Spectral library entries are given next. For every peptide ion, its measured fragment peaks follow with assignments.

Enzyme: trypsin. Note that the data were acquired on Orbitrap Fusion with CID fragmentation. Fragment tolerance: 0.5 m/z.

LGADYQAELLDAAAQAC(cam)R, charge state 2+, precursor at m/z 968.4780
343.1: 10.9; 406.2: 18.0 <y3>; 468.2: 11.8
471.3: 8.0; 473.2: 8.7; 506.3: 10.9
507.3: 10.5; 534.3: 18.7 <y4>; 535.0: 7.6
539.3: 9.0; 605.4: 73.6 <y5>; 606.4: 17.1 <y5 M+1>
648.5: 17.9 <b6>; 649.5: 9.5 <b6 M+1>; 655.8: 15.2
674.3: 8.9; 676.3: 59.1 <y6>; 677.4: 8.8 <y6 M+1>
703.2: 9.2; 719.3: 18.1 <b7>; 720.4: 8.9 <b7 M+1>
726.4: 9.5; 730.4: 8.6 <y7-NH3>; 735.4: 8.6
747.4: 65.4 <y7>; 748.5: 12.1 <y7 M+1>; 772.4: 7.6
795.0: 10.0; 808.3: 9.2; 814.6: 9.7
824.0: 14.1; 833.3: 9.2; 836.6: 16.5
837.6: 28.3; 838.7: 10.4; 845.1: 15.4
848.3: 9.0 <b8 or y15^2+>; 854.5: 16.6; 862.4: 100.0 <y8>
863.5: 41.0 <y8 M+1>; 864.6: 22.0; 866.3: 7.8
870.8: 10.4; 874.0: 10.8; 893.7: 12.7
911.0: 13.6; 911.7: 19.4; 912.8: 19.9
919.5: 8.6; 926.7: 9.6; 931.3: 9.1
932.5: 14.9; 933.7: 38.8; 940.9: 9.9
944.5: 33.2 <b9-NH3>; 945.3: 11.2 <b9-NH3 M+1>; 946.8: 30.9
949.5: 12.5; 950.6: 30.8; 951.6: 26.2
956.2: 10.9; 975.6: 10.0 <y9>; 995.3: 12.6
1004.5: 18.6; 1008.4: 8.8; 1074.6: 38.0 <b10>
1075.5: 11.1 <b10 M+1>; 1076.5: 13.2; 1088.6: 36.6 <y10>
1089.7: 14.2 <y10 M+1>; 1121.6: 24.1; 1189.6: 11.7 <b11>
1190.5: 14.8; 1200.5: 8.7; 1202.6: 11.8
1209.7: 7.6; 1217.6: 31.5 <y11>; 1218.5: 13.2 <y11 M+1>
1219.6: 17.5; 1222.4: 11.6; 1224.4: 8.7
1261.8: 13.9; 1285.8: 8.1; 1288.7: 30.5 <y12>
1289.5: 44.2; 1290.6: 8.4; 1314.4: 13.8
1331.6: 15.9 <b13>; 1332.7: 20.1; 1333.6: 10.2
1392.8: 10.9; 1416.7: 12.4 <y13>; 1430.8: 11.2
1448.9: 7.6; 1565.0: 7.6; 1577.7: 12.6
1580.0: 8.0 <y14>; 1593.8: 7.7; 1750.3: 8.6
1761.7: 14.1 <b17>
Reliability: very strong

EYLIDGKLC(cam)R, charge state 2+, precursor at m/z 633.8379
247.1: 5.1; 265.2: 12.0 <a2>; 266.2: 1.2
275.1: 4.9 <b2-H2O>; 293.1: 14.4 <b2>; 294.1: 1.6
317.1: 3.0; 317.8: 2.3; 335.2: 5.1 <y2>
336.1: 1.3; 342.3: 3.7; 360.1: 4.9
361.2: 1.9; 374.7: 4.1 <y6^2+>; 388.2: 13.0 <b3-H2O>
389.2: 3.6; 406.2: 14.9 <b3>; 407.3: 1.8 <b3 M+1>
418.2: 1.3; 431.4: 10.7 <y7^2+>; 432.2: 1.3
448.3: 15.0 <y3>; 449.3: 2.7 <y3 M+1>; 473.3: 4.6
476.3: 1.2; 479.2: 1.1; 487.9: 35.7 <y8^2+>
488.8: 1.3; 491.2: 2.7 <a4>; 501.4: 4.1 <b4-H2O>
502.4: 1.2 <b4-H2O M+1>; 505.0: 1.3; 515.3: 1.2
519.2: 2.9 <b4>; 520.4: 1.4; 521.4: 1.6
528.5: 96.2; 529.3: 7.5; 533.4: 1.5
541.1: 1.5; 542.3: 2.3; 561.7: 1.2
563.1: 1.3; 569.5: 16.9 <y9^2+>; 570.4: 1.8
573.3: 1.4; 574.4: 2.4; 575.7: 2.5
576.5: 5.0 <y4>; 577.6: 1.8 <y4 M+1>; 579.2: 1.4
581.4: 2.7; 586.8: 1.2; 588.5: 1.7
589.2: 1.6; 590.5: 2.9; 595.3: 2.2
596.1: 6.8; 599.4: 2.5; 600.9: 1.2
602.0: 1.5; 606.4: 1.3; 609.6: 1.6
610.7: 1.2; 611.9: 1.6; 613.5: 2.2
615.6: 4.5; 616.4: 15.1 <b5-H2O or y5-NH3>; 617.3: 3.1
619.0: 1.9; 619.7: 2.2; 621.2: 4.1
622.3: 3.4; 623.3: 1.9; 624.1: 1.7
624.8: 100.0 <precursor-H2O^2+>; 625.5: 61.2; 692.7: 1.2
693.4: 1.4; 730.4: 2.5 <y6-H2O>; 731.4: 3.9 <y6-NH3>
740.5: 93.6; 741.4: 7.0; 748.4: 56.1 <y6>
749.4: 19.7 <y6 M+1>; 750.5: 2.9; 765.4: 1.1
819.5: 2.2 <b7>; 830.4: 3.2; 843.6: 2.3
844.8: 2.9; 861.5: 30.8 <y7>; 862.5: 12.1 <y7 M+1>
863.6: 3.0; 899.9: 1.2; 932.5: 2.9 <b8>
974.6: 9.6 <y8>; 975.6: 4.5 <y8 M+1>; 1092.5: 1.4
1093.6: 1.3
Reliability: very strong

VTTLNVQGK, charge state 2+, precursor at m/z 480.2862
173.2: 3.8 <a2>; 201.1: 6.8 <b2>; 204.2: 3.2 <y2>
284.2: 2.6 <b3-H2O>; 332.2: 3.8 <y3>; 371.4: 9.2 <y7-H2O^2+>
372.5: 1.4; 379.2: 1.0; 380.4: 4.6 <y7^2+>
387.0: 2.3; 394.4: 1.2; 397.2: 2.8 <b4-H2O>
404.0: 1.5; 413.0: 3.3; 415.3: 1.6
416.3: 1.4; 430.5: 1.4; 431.4: 3.6 <y4>
443.4: 2.5; 449.4: 4.5; 454.0: 5.5
457.9: 1.3; 459.3: 1.8; 462.4: 100.0
463.4: 6.7; 469.4: 1.6; 471.4: 25.4 <precursor-H2O^2+>
472.3: 3.7; 473.5: 2.5; 492.9: 2.9
529.2: 2.2 <b5>; 545.3: 9.2 <y5>; 546.4: 1.6 <y5 M+1>
549.5: 1.7; 570.0: 1.8; 605.5: 2.6
606.8: 2.4; 611.4: 2.4 <b6-NH3>; 627.2: 1.2
658.5: 5.1 <y6>; 659.4: 2.0 <y6 M+1>; 676.4: 1.1
738.5: 1.1; 739.6: 1.0; 741.2: 1.1
742.5: 1.3; 756.5: 3.2 <b7>; 757.5: 1.0 <b7 M+1>
759.5: 30.0 <y7>; 760.5: 10.7 <y7 M+1>; 761.5: 1.5
860.5: 1.7; 861.4: 1.2
Reliability: very strong

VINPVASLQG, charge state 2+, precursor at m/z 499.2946
173.1: 3.3; 185.2: 3.1 <a2>; 186.1: 5.5 <y2-H2O>
187.1: 9.6 <y2-NH3>; 204.1: 8.0 <y2>; 213.1: 3.2
242.1: 4.3; 317.3: 12.5 <y3>; 327.2: 14.8 <b3>
329.2: 13.4; 376.9: 6.5; 384.1: 3.0
385.0: 3.0; 386.1: 3.9; 387.4: 6.6
388.5: 7.0; 389.2: 5.4; 390.3: 6.9
397.8: 11.0; 399.1: 10.6; 400.2: 7.9
404.2: 66.0 <y4>; 405.2: 11.0 <y4 M+1>; 406.3: 8.8
424.3: 4.6 <b4>; 437.4: 3.4; 438.9: 3.1
440.7: 3.3; 447.3: 4.3; 449.8: 4.2
455.2: 3.1; 456.1: 4.4; 457.9: 4.8
460.8: 4.3; 461.9: 45.6; 464.1: 5.6
465.0: 5.2; 468.4: 3.7; 470.0: 15.0
472.4: 5.2; 474.4: 3.3; 475.3: 28.2 <y5>
476.4: 11.1 <y5 M+1>; 477.2: 7.2; 478.2: 28.2
479.0: 19.6; 479.9: 4.0; 481.1: 17.0
482.1: 11.2; 483.3: 3.1; 484.8: 100.0
485.6: 4.6; 486.6: 14.2; 487.9: 12.1
489.2: 5.7; 490.2: 22.5 <precursor-H2O^2+>; 490.9: 10.2
506.5: 4.5; 523.3: 28.1 <b5>; 524.2: 10.1 <b5 M+1>
540.3: 3.8; 544.4: 4.5; 566.7: 3.6
573.7: 3.1; 574.6: 3.3; 577.5: 3.8
578.3: 5.0; 583.2: 4.0; 592.6: 4.7
593.6: 5.9; 594.4: 75.7 <b6>; 595.4: 32.0 <b6 M+1>
596.3: 4.1; 600.2: 3.3; 612.4: 3.8
616.5: 3.4; 617.6: 14.4; 618.5: 3.2
622.5: 3.5; 640.6: 4.6; 646.3: 3.0
647.1: 3.7; 653.7: 2.9; 655.2: 3.6
664.4: 9.5 <b7-NH3>; 665.3: 5.0 <b7-NH3 M+1>; 671.5: 16.3 <y7>
672.4: 6.8 <y7 M+1>; 681.4: 17.1 <b7>; 682.5: 8.8 <b7 M+1>
776.6: 3.3; 785.5: 8.9 <y8>; 794.5: 12.1 <b8>
795.6: 4.8 <b8 M+1>; 797.4: 4.5; 798.5: 3.5
811.5: 15.6; 812.6: 9.3; 898.5: 3.4 <y9>
899.4: 3.5
Reliability: very strong